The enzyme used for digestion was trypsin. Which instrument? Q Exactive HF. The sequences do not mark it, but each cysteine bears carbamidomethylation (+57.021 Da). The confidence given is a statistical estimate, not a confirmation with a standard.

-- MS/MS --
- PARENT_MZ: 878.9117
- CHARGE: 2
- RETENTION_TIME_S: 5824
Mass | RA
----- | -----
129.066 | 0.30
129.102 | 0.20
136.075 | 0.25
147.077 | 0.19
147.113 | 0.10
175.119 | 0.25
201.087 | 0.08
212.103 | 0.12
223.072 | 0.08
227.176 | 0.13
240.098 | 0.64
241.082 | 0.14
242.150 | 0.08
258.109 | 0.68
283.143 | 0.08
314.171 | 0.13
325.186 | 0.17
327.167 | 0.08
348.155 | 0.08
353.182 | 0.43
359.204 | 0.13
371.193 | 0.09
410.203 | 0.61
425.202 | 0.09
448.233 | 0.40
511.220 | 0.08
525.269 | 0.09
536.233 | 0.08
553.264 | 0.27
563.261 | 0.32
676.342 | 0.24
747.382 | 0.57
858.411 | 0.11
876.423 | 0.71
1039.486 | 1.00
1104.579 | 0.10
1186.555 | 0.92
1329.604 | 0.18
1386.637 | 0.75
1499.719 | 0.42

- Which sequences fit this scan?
  EQLGE(+14.02)FYEALDCLR
Match confidence: 90%

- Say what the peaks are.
  immonium Y 136.075, y1 175.119, int GE(+14.02) 201.087, b2-H2O 240.098, b2-NH3 241.082, int QL 242.150, b2 258.109, int LGE(+14.02) 314.171, int GE(+14.02)F 348.155, b3-H2O 353.182, b3 371.193, b4-H2O 410.203, y3 448.233, int GE(+14.02)FY 511.220, b5-H2O 553.264, y4 563.261, y5 676.342, y6 747.382, y7-H2O 858.411, y7 876.423, y8 1039.486, y9 1186.555, y10 1329.604, y11 1386.637, y12 1499.719

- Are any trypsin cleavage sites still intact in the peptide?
  None present.

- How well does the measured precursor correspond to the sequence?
  m/z (calc) = 878.9142; error = -2.8 ppm.

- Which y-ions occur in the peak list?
  y1, y3, y4, y5, y6, y7, y8, y9, y10, y11 and y12.

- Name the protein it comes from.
  Alpha-1-acid glycoprotein 1 (ORM1, P02763), residues 154 to 167.